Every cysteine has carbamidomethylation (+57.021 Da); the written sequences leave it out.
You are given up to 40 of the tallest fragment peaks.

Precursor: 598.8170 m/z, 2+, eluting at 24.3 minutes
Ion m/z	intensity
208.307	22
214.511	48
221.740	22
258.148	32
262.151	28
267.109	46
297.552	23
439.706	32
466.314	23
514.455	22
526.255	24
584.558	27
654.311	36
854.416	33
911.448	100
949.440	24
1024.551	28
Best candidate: TAIGK[+72.0211]AGYTDK (confidence 90%)
Chemical formula: C52H85N13O19 | Matched intensity: 39% | Neutral mass: 1195.619 Da
Fragment assignments: y4 526.255; y6 654.311; y7 854.416; y8 911.448; y9 1024.551

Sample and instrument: This one is from Homo sapiens. Sample details: strain: HepG2; material: cells; health: hepatoblastoma; genotype: SIRT1 knockout; extract: lysine lactylation peptide enrichment (pan anti-Kla). For digestion, trypsin was used. The measurements used Q Exactive HF as the mass spectrometer and HCD for fragmentation.